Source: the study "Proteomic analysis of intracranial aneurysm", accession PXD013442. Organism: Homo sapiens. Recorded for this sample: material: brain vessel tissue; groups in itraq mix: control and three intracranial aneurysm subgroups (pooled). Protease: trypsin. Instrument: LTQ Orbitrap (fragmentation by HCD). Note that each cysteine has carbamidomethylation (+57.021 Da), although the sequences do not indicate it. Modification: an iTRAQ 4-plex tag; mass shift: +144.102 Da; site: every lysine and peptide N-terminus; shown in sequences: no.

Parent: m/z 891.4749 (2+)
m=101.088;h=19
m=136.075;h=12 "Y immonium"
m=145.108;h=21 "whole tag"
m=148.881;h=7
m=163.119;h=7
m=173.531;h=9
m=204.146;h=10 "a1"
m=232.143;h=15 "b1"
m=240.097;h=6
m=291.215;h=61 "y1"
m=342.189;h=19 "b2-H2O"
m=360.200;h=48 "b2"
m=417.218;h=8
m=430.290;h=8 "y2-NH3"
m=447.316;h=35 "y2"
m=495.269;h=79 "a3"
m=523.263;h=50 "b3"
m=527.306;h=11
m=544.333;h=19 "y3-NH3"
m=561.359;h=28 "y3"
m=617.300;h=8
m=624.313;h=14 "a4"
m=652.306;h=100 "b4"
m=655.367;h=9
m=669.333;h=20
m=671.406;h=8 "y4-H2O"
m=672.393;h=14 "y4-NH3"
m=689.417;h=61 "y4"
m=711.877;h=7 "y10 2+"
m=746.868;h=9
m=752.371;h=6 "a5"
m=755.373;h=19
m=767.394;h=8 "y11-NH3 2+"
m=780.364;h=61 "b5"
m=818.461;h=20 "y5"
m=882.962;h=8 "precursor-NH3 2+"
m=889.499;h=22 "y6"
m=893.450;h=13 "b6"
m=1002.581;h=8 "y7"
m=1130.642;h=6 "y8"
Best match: SQYEQLAEQNRK [99%]
Theoretical neutral mass: 1780.9311 Da
Precursor error: +2.3 ppm
Cleavages seen: 11 of 11
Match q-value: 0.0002
Residues the ladder does not order: none